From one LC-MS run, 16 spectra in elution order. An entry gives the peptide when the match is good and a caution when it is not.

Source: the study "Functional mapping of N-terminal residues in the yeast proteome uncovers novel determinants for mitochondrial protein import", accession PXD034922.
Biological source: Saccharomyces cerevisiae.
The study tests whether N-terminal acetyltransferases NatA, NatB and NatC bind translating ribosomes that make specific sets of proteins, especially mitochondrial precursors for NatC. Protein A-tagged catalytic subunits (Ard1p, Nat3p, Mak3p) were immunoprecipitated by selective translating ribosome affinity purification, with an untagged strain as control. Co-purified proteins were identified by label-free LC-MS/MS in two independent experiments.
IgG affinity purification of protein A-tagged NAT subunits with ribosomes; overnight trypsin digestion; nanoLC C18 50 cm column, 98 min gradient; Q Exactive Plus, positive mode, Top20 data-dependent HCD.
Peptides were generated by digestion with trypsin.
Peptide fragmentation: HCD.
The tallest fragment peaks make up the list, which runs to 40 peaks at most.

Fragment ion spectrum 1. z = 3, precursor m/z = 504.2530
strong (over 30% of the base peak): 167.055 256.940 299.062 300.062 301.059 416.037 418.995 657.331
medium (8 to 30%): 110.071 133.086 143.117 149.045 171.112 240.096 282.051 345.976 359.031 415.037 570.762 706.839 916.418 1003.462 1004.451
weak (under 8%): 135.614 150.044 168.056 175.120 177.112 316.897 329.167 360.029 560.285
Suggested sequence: VASLHSQMPQQER
Probability correct: 0.99
Error: +0.9 ppm
Assigned peaks: [(110.071, "Imm-H"), (143.117, "a2"), (171.112, "b2"), (175.120, "y1"), (329.167, "y5++"), (560.285, "y4"), (570.762, "y9++"), (657.331, "y5"), (916.418, "y7"), (1003.462, "y8")]

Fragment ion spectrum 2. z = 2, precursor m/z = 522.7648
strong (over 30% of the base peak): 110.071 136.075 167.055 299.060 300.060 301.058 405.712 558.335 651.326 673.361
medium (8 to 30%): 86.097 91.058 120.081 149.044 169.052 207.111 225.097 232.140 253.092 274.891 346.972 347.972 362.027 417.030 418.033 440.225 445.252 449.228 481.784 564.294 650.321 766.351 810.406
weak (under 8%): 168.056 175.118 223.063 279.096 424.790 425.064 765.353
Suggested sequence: FSHDLNVGR
Probability correct: 0.99
Error: +0.2 ppm
Assigned peaks: [(86.097, "Imm-L/I"), (110.071, "Imm-H"), (120.081, "Imm-F"), (175.118, "y1"), (207.111, "a2"), (225.097, "internal SH"), (232.140, "y2"), (253.092, "internal HD"), (405.712, "y7++"), (440.225, "y8-H2O++"), (445.252, "y4"), (449.228, "y8++"), (558.335, "y5"), (673.361, "y6")]

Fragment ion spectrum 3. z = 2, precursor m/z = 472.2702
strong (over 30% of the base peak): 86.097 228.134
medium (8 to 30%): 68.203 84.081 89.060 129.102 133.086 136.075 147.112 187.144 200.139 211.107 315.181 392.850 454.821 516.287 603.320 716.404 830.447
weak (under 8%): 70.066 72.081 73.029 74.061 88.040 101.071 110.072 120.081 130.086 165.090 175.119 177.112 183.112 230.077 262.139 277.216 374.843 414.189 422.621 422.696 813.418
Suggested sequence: INISNNIR
Probability correct: 0.99
Error: +1.2 ppm
Assigned peaks: [(86.097, "Imm-L/I"), (175.119, "y1"), (200.139, "a2"), (211.107, "b2-NH3"), (228.134, "b2"), (516.287, "y4"), (603.320, "y5"), (716.404, "y6"), (813.418, "y7-NH3"), (830.447, "y7")]

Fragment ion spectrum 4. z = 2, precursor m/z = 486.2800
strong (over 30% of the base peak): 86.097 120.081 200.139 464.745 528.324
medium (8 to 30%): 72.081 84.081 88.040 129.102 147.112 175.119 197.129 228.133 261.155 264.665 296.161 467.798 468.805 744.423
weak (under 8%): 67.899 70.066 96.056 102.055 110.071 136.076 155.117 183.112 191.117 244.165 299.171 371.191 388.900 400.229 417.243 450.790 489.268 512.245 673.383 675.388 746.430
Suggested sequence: NIAAIDLNK
Probability correct: 0.99
Error: +0.7 ppm
Assigned peaks: [(84.081, "Imm-K-NH3"), (86.097, "Imm-L/I"), (88.040, "Imm-D"), (129.102, "y1-H2O"), (147.112, "y1"), (200.139, "a2"), (228.133, "b2"), (261.155, "y2"), (299.171, "b3"), (371.191, "internal AAID"), (489.268, "y4"), (673.383, "y6"), (744.423, "y7")]

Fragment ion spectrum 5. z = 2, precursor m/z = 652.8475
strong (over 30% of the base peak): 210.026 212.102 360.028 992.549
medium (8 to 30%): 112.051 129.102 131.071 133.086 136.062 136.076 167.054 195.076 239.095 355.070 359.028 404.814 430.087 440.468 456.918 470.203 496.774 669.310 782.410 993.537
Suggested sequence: NPTPLLSNYASK
Probability correct: 0.90
Error: +2.5 ppm
Assigned peaks: [(129.102, "y1-H2O"), (136.076, "Imm-Y"), (195.076, "b2-NH3"), (212.102, "b2"), (496.774, "y9++"), (669.310, "y6"), (782.410, "y7"), (992.549, "y9")]

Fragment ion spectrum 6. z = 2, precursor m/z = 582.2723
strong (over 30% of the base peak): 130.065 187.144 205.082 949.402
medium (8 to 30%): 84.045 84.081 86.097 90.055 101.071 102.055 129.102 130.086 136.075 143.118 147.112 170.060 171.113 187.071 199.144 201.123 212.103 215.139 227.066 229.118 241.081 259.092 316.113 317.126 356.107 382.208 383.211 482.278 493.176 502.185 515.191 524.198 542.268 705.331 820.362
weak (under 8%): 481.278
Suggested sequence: TIEDYYFGR
Probability correct: 0.99
Error: +0.5 ppm
Assigned peaks: [(84.045, "Imm-E-H2O"), (86.097, "Imm-L/I"), (102.055, "Imm-E"), (136.075, "Imm-Y"), (187.144, "a2"), (215.139, "b2"), (542.268, "y4"), (705.331, "y5"), (820.362, "y6"), (949.402, "y7")]

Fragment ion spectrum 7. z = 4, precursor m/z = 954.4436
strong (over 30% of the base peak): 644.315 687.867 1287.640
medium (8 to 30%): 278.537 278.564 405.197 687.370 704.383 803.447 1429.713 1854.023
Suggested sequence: EQVKEEEQTAEELEQEQDNVAAPEEEVTVVEEK
Probability correct: 0.60
Assigned peaks: [(405.197, "y3"), (644.315, "y11++"), (704.383, "y6"), (803.447, "y7"), (1287.640, "y11"), (1429.713, "y13")]

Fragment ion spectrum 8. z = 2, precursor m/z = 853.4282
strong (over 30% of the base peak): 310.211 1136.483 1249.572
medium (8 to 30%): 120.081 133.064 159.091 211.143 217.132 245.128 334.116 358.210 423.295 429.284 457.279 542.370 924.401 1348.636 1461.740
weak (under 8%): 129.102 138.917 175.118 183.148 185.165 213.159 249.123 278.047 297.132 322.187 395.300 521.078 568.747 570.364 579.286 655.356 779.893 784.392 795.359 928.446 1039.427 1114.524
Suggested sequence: FPLVLPDESEQFER
Probability correct: 0.99
Error: +3.5 ppm
Assigned peaks: [(120.081, "Imm-F"), (175.118, "y1"), (183.148, "internal PL-CO"), (185.165, "internal LV-CO"), (211.143, "internal PL"), (213.159, "internal LV"), (217.132, "a2"), (245.128, "b2"), (310.211, "internal PLV"), (358.210, "b3"), (423.295, "internal PLVL"), (429.284, "a4"), (457.279, "b4"), (542.370, "a5"), (568.747, "y9++"), (570.364, "b5"), (579.286, "y4"), (779.893, "y13++"), (795.359, "y6"), (924.401, "y7"), (1039.427, "y8"), (1136.483, "y9"), (1249.572, "y10"), (1348.636, "y11"), (1461.740, "y12")]

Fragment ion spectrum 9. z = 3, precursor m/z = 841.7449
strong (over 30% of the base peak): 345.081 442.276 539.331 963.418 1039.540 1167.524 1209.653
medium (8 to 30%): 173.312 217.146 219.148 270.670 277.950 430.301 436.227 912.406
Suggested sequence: DRNFSATGNFGFGIDEHIDLGIK
Probability correct: 0.60
Assigned peaks: [(430.301, "y4"), (963.418, "b9"), (1039.540, "y9"), (1167.524, "b11"), (1209.653, "y11")]

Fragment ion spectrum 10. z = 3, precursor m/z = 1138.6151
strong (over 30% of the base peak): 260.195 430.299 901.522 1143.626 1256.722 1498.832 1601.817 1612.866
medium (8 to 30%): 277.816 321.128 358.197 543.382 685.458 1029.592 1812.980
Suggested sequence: FIKEPENSTIESLISINNQLNQTDAAIGILK
Probability correct: 0.90
Error: +4.2 ppm
Assigned peaks: [(260.195, "y2"), (430.299, "y4"), (543.382, "y5"), (685.458, "y7"), (901.522, "y9"), (1029.592, "y10"), (1143.626, "y11"), (1256.722, "y12"), (1498.832, "y14"), (1601.817, "b14"), (1612.866, "y15"), (1812.980, "y17")]

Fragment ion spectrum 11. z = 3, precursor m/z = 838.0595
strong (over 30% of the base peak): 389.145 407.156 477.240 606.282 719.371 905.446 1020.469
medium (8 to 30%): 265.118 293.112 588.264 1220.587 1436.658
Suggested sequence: EYNLPLMSQSESLDWLENSTR
Probability correct: 0.90
Error: -0.8 ppm
Assigned peaks: [(265.118, "a2"), (293.112, "b2"), (389.145, "b3-H2O"), (407.156, "b3"), (477.240, "y4"), (606.282, "y5"), (719.371, "y6"), (905.446, "y7"), (1020.469, "y8"), (1220.587, "y10"), (1436.658, "y12")]

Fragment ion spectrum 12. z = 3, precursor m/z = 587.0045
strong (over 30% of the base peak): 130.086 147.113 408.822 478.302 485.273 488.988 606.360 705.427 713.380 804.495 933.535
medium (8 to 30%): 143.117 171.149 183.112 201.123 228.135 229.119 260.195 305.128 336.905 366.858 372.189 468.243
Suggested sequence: IGSNLLDLEVVQFAIK
Probability correct: 0.98
Error: -0.6 ppm
Assigned peaks: [(130.086, "y1-NH3"), (143.117, "a2"), (147.113, "y1"), (201.123, "internal LD-CO"), (228.135, "internal NL"), (229.119, "internal LD"), (260.195, "y2"), (372.189, "b4"), (468.243, "b5-NH3"), (478.302, "y4"), (485.273, "b5"), (606.360, "y5"), (705.427, "y6"), (713.380, "b7"), (804.495, "y7"), (933.535, "y8")]

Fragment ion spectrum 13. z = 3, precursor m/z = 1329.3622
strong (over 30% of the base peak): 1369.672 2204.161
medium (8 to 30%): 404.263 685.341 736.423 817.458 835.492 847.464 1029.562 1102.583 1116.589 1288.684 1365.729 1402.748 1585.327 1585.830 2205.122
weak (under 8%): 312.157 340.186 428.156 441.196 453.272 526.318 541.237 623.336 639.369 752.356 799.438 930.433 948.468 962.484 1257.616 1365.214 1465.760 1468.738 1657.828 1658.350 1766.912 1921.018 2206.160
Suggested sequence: VLIEAFGSPEVDPVDTIPVSPLELVPFYDQSIDTKR
Probability correct: 0.90
Error: +0.9 ppm
Assigned peaks: [(312.157, "internal VDP"), (340.186, "internal PLE"), (404.263, "y3"), (441.196, "internal PEVD"), (453.272, "internal PLEL"), (526.318, "b5"), (623.336, "internal PVDTIP"), (685.341, "y11++"), (799.438, "b8-H2O"), (817.458, "b8"), (847.464, "y7"), (962.484, "y8"), (1102.583, "y19++"), (1257.616, "b12"), (1365.214, "y24++"), (1369.672, "y11"), (1468.738, "y12"), (1585.327, "y28++"), (1585.830, "y28++ iso1"), (1921.018, "y16"), (2204.161, "y19")]

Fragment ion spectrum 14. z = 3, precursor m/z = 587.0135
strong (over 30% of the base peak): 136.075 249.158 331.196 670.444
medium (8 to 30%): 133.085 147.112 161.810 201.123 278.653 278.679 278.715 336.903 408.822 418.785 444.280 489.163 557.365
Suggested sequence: LYDIIELTQLIIPSK
Probability correct: 0.90
Error: +0.4 ppm
Assigned peaks: [(136.075, "Imm-Y"), (147.112, "y1"), (249.158, "a2"), (331.196, "y3"), (444.280, "y4"), (557.365, "y5"), (670.444, "y6")]

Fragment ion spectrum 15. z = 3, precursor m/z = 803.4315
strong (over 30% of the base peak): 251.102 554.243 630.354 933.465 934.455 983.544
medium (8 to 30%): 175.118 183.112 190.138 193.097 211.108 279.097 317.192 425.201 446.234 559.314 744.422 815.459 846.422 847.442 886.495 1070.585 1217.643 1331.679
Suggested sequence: DYSSLLATLINFSPAAVDLEIR
Probability correct: 0.90
Error: +3.8 ppm
Assigned peaks: [(175.118, "y1"), (251.102, "a2"), (279.097, "b2"), (744.422, "y6"), (815.459, "y7"), (886.495, "y8"), (983.544, "y9"), (1070.585, "y10"), (1217.643, "y11"), (1331.679, "y12")]

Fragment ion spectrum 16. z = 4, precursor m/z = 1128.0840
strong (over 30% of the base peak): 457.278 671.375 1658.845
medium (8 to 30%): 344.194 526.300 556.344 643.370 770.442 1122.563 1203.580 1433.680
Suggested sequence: DVPVFLVPSLVAYVFNMLVGINYNADPKPEPVDEFYPVNK
Probability correct: 0.60
Assigned peaks: [(344.194, "internal PVF"), (457.278, "y4"), (556.344, "internal PVFLV"), (671.375, "b6"), (770.442, "b7"), (1203.580, "y21++"), (1433.680, "y12"), (1658.845, "y14")]